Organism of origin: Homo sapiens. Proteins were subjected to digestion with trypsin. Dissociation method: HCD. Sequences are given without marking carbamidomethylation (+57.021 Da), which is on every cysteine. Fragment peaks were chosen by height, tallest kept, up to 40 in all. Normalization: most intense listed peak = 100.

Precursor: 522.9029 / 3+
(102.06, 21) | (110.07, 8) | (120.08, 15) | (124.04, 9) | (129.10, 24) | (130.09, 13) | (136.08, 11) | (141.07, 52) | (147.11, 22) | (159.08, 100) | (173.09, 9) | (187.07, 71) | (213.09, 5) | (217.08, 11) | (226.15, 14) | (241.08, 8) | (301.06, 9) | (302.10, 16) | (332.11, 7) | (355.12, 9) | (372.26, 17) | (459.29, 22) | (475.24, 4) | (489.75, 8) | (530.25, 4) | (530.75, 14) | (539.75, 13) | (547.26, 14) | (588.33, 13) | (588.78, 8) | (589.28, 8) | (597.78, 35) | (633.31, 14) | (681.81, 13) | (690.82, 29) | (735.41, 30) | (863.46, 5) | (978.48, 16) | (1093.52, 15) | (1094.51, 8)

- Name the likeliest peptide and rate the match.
  GEDATDDQFESPKK - almost certain

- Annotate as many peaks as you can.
  102.06 = imm E, 120.08 = imm F, 129.10 = y1-H2O, 130.09 = y1-NH3, 147.11 = y1, 159.08 = a2, 173.09 = int AT, 187.07 = b2, 217.08 = int TD, 226.15 = int PK, 302.10 = b3, 332.11 = int TDD, 355.12 = b4-H2O, 372.26 = y3, 459.29 = y4, 489.75 = y8^2+, 547.26 = y9^2+, 588.33 = y5, 588.78 = y10-H2O^2+, 589.28 = y10-NH3^2+, 597.78 = y10^2+, 633.31 = y11^2+, 681.81 = y12-H2O^2+, 690.82 = y12^2+, 735.41 = y6, 863.46 = y7, 978.48 = y8, 1093.52 = y9

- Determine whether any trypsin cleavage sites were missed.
  1, after K13.